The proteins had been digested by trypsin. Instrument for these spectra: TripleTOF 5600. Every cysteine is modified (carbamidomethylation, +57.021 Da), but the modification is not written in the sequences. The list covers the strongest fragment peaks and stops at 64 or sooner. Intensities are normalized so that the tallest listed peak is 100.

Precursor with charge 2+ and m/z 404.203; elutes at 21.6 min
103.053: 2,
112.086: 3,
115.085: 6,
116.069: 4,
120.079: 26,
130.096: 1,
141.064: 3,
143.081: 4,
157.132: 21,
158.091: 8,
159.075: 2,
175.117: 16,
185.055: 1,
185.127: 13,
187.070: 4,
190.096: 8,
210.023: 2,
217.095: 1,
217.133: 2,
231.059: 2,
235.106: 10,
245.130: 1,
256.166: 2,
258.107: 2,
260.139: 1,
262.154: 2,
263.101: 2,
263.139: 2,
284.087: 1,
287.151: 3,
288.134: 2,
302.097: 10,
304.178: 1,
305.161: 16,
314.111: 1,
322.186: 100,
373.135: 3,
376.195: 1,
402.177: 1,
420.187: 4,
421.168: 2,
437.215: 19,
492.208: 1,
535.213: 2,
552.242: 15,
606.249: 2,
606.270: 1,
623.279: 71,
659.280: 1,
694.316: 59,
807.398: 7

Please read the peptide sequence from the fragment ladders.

The precursor, m/z 404.203 with charge state 2+, has neutral mass 806.391 Da.

y ions: C-terminus first, starting mass water plus a proton (19.018):
y1 175.117: +156.099 = R
y2 322.186: +147.069 = F
y3 437.215: +115.029 = D
y4 552.242: +115.027 = D
y5 623.279: +71.037 = A
y6 694.316: +71.037 = A
Step from the last y ion to MH+: 113.08 = L/I

The b-ion series, read from the N-terminus, with a start of 1.007 (one proton):
b2 185.127: +184.120 = a gap that fits A + L/I (order open)
b3 256.166: +71.039 = A

The sequence assigned to this spectrum is LAADDFR, and its computed mass is 806.392 Da. Note that the steps do not separate L from I.

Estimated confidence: 0.99
Identified fragments: 112.086 immonium R-NH3; 120.079 immonium F; 143.081 internal-AA; 157.132 a2; 158.091 y1-NH3; 159.075 internal-AD-CO; 175.117 y1; 185.127 b2; 187.070 internal-AD; 231.059 internal-DD; 235.106 internal-DF-CO; 256.166 b3; 258.107 internal-AAD; 263.101 internal-DF; 302.097 internal-ADD; 304.178 y2-H2O; 305.161 y2-NH3; 322.186 y2; 373.135 internal-AADD; 420.187 y3-NH3; 437.215 y3; 535.213 y4-NH3; 552.242 y4; 606.249 y5-NH3; 623.279 y5; 694.316 y6; 807.398 p